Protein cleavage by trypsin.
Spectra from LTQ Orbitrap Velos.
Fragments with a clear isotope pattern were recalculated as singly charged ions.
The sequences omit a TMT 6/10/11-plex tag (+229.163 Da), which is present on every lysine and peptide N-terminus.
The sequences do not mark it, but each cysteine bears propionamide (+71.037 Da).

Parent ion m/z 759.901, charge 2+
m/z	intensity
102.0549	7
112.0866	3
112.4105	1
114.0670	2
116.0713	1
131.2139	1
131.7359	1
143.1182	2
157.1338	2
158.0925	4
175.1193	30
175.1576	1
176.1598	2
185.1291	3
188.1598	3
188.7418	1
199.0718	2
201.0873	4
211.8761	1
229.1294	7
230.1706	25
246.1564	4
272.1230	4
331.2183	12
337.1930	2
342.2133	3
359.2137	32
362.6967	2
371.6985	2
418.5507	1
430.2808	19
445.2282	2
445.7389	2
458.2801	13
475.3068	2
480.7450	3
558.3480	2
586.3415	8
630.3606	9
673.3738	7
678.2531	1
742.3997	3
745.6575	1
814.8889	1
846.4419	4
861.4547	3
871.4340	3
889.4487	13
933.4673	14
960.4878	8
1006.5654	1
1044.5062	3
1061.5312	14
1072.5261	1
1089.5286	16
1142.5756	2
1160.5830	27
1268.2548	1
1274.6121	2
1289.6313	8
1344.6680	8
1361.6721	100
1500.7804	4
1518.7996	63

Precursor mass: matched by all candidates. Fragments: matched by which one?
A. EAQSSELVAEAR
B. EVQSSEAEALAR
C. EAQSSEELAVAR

Answer: B (EVQSSEAEALAR).

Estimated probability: 99%
Fragment matches:
102.0549  imm E
112.0866  imm R-NH3
157.1338  int AL-CO
158.0925  y1-NH3
175.1193  y1
185.1291  int AL
201.0873  int EA
229.1294  y2-NH3
230.1706  tag ion
246.1564  y2
272.1230  int AEA
331.2183  a1
342.2133  y3-NH3
359.2137  b1
430.2808  y4
458.2801  b2
558.3480  a3
586.3415  b3
630.3606  y6
673.3738  b4
742.3997  b5-H2O
846.4419  y8
861.4547  a6
871.4340  b6-H2O
889.4487  b6
933.4673  y9
960.4878  b7
1044.5062  y10-NH3
1061.5312  y10
1089.5286  b8
1142.5756  y11-H2O
1518.7996  precursor